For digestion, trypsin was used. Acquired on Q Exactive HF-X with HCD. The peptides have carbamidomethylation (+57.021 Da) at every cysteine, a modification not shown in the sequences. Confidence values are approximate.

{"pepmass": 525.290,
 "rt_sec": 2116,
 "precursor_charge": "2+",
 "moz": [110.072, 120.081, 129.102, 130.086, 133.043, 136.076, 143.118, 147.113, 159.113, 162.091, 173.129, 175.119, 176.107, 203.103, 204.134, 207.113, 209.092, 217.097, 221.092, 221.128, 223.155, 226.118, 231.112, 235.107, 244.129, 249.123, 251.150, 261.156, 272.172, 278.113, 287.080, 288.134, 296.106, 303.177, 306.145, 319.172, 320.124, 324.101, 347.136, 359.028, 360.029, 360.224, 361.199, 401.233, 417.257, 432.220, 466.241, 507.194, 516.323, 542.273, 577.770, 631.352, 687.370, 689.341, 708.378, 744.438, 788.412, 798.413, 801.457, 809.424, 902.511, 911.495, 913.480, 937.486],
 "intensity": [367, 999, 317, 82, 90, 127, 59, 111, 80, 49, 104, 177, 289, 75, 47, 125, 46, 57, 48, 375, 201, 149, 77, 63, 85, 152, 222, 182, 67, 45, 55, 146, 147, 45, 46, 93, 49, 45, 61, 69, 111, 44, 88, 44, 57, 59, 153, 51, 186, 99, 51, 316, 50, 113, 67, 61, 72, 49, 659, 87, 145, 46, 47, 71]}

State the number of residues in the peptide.
Residues: 8.

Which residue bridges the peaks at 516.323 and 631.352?
The observed gap, 115.029, agrees with the residue mass of aspartate (D), 115.027.

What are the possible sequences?
FTGLDVK(gg)R (confidence 99%)

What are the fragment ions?
immonium F = 120.081, y1 = 175.119, a2 = 221.128, b2-H2O = 231.112, b2 = 249.123, b3-H2O = 288.134, b3 = 306.145, y6++ = 401.233, y2 = 417.257, y3 = 516.323, y4 = 631.352, y5 = 744.438, y6 = 801.457, y7 = 902.511
Likely interfering peptide: HLQYFVNK, 2+, precursor 524.78. Ions: y1 = 147.113, b2 = 251.150, y2 = 261.156, y3 = 360.224, b4 = 542.273, b5 = 689.341, b6 = 788.412, y6 = 798.413, y7 = 911.495